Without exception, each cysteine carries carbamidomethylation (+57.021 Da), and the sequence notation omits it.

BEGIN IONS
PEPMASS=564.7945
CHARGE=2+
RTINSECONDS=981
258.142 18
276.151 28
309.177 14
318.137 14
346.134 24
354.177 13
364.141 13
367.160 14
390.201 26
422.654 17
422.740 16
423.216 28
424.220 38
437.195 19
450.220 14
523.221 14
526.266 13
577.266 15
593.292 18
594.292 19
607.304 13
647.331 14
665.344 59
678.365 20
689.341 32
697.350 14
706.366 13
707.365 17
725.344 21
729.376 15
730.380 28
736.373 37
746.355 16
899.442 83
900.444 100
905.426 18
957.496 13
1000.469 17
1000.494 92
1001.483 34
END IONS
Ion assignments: 276.151 -> y2 +EK, 423.216 -> y3 +F, 665.344 -> y5 +EI, 736.373 -> y6 +A, 899.442 -> y7 +Y, 450.220 -> y7(2+), 1000.494 -> y8 +T, 593.292 -> b5, 706.366 -> b6 +I, 258.142 -> y2-H2O, 647.331 -> y5-H2O, 689.341 -> b6-NH3
Candidate: KTYAEIFEK [0.99]
Modified residues: none
Elemental formula: C53H81N11O16
Theoretical neutral mass: 1127.5863 Da
Explained intensity: 42%
Cleavages seen: 7 of 8
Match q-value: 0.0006
Stretches of unproven order: E8-K9

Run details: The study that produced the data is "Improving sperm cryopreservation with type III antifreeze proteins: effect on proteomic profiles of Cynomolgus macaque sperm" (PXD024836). Sample conditions: organism: Macaca fascicularis; material: sperm. The proteins underwent trypsin digestion. What were the spectra measured on? timsTOF Pro.